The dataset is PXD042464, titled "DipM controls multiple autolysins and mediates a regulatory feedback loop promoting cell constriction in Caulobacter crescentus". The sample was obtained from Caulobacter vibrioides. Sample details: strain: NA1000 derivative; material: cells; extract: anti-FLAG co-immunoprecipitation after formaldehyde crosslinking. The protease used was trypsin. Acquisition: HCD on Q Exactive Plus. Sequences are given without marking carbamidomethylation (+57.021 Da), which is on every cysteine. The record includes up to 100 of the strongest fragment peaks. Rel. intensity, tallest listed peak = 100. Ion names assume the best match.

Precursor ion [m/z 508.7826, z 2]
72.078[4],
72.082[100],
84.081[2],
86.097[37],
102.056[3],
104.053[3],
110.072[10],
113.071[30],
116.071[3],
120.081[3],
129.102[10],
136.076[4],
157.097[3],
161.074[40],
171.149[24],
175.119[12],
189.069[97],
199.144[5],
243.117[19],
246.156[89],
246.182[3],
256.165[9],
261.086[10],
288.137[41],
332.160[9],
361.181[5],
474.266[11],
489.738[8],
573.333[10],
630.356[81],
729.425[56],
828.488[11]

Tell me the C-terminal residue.
R = arginine.

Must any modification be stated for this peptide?
Modifications to report: none.

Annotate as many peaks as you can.
y1 +R at 175.119 | y2 +A at 246.156 | y3 +D at 361.181 | y4 +I at 474.266 | y5 +V at 573.333 | y6 +G at 630.356 | y7 +V at 729.425 | y8 +V at 828.488 | b2 +GM at 189.069 | b3 +V at 288.137 | a2 at 161.074 | int(VG-CO) at 129.102 | int(VG) at 157.097 | int(VV-CO) at 171.149 | int(VV) at 199.144 | int(VVG) at 256.165 | imm(V) at 72.082 | imm(L/I) at 86.097 | imm(M) at 104.053

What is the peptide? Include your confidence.
GMVVGVIDAR [confident]

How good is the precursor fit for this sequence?
Calc. m/z 508.7815, error +2.2 ppm.